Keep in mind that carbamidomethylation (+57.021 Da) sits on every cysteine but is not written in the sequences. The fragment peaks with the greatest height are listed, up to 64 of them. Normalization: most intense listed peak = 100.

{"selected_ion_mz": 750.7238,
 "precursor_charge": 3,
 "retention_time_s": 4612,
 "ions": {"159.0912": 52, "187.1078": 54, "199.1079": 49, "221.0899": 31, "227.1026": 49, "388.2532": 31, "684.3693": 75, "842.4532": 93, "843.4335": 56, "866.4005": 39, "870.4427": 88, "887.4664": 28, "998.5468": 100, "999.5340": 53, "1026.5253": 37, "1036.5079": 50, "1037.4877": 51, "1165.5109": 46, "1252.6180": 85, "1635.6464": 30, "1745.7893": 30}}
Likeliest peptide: LRDELGWKPEFTNFEAGLK
P(correct): 90%
Could also be: nothing close
PTMs: none
Elemental formula: C104H156N26O30
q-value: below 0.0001
Precursor neutral mass: 2249.150 Da
Peak identities:
  159.0912 immonium W
  199.1079 PE-CO internal
  227.1026 PE internal
  388.2532 y4
  684.3693 b6
  842.4532 a7
  870.4427 b7
  998.5468 b8
  1026.5253 y9
  1252.6180 y11

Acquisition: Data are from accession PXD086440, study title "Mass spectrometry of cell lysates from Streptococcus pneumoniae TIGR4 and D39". The study's record names Streptococcus pneumoniae TIGR4 and Streptococcus pneumoniae D39. Recorded for this sample: strain: D39; genotype: wild type; material: cell lysate; extract: size-exclusion fractions 4-5, >10 kDa, SDS-PAGE band. Digestion was done with trypsin. The peptides were measured on Q Exactive HF.